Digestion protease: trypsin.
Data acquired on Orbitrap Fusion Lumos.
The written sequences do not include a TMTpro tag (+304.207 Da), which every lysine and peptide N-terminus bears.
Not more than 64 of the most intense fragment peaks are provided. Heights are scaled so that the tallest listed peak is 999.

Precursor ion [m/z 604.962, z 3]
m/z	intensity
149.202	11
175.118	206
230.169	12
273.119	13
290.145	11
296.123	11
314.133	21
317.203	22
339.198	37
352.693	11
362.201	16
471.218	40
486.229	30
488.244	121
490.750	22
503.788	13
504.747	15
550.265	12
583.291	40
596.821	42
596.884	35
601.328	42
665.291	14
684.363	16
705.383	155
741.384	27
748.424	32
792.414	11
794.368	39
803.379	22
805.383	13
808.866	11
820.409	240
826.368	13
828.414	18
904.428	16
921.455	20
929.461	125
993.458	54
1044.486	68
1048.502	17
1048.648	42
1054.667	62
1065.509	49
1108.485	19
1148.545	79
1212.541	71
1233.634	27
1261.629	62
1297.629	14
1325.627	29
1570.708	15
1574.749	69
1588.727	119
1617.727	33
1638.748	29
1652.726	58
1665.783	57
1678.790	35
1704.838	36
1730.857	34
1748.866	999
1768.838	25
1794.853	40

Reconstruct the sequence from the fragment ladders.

The precursor has m/z 604.962 and charge 3+, which gives a neutral mass of 1811.864 Da.

y ladder as read from the C-terminus, with water plus a proton (19.018) as the base:
y1 175.118: +156.100 = R
y2 290.145: +115.027 = D
y4 488.244: +198.099 = a gap, perhaps P + T
y5 601.328: +113.084 = L/I
y7 805.383: +204.055 = a gap, perhaps C + T, or G + M(+15.99)
y9 993.458: +188.075 = a gap, perhaps G + M, or S + T
y10 1108.485: +115.027 = D
From the final y ion to the full peptide (MH+): 704.39 = an open gap

b ions read from the N-terminal end; the starting point is a proton (1.007):
b 705.383: +704.376 = an open gap
b 820.409: +115.026 = D
b 921.455: +101.046 = T
b 1065.509: +144.054 = a gap, perhaps G + S
b 1212.541: +147.032 = M(+15.99)
b 1325.627: +113.086 = L/I
b 1638.748: +313.121 = an open gap
Subtracting water and the last b ion from MH+: 156.11 = R

The complement of y 805.383 lies 87.04 from b 921.455: S
The complement of y 805.383 lies 57.01 from b 1065.509: G

Combined: [704.376 Da]DTSGM[Oxidation]L[198.099 Da]DR. These steps give only the mass of each gap. L is written for L/I.

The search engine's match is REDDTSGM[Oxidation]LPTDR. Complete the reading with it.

The gap of 704.376 is [TMTpro]-RED, calculated 704.378.
The gap of 198.099 is PT, calculated 198.100.
Its calculated mass is 1811.864 Da, and the precursor gives 1811.864.

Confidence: confident
Peaks accounted for: 175.118: y1; 290.145: y2; 488.244: y4; 601.328: y5; 805.383: y7; 993.458: y9; 1108.485: y10; 705.383: b3; 820.409: b4; 921.455: b5; 504.747: b6^2; 1065.509: b7; 1212.541: b8; 1325.627: b9; 1638.748: b12; 273.119: y2-NH3; 471.218: y4-NH3; 684.363: y6-CH4SO; 741.384: y7-CH4SO; 828.414: y8-CH4SO; 929.461: y9-CH4SO; 1044.486: y10-CH4SO; 803.379: b4-NH3; 904.428: b5-NH3; 1148.545: b8-CH4SO; 1261.629: b9-CH4SO; 1574.749: b12-CH4SO; 792.414: a4; 1297.629: a9; 296.123: internal PTD-H2O; 314.133: internal PTD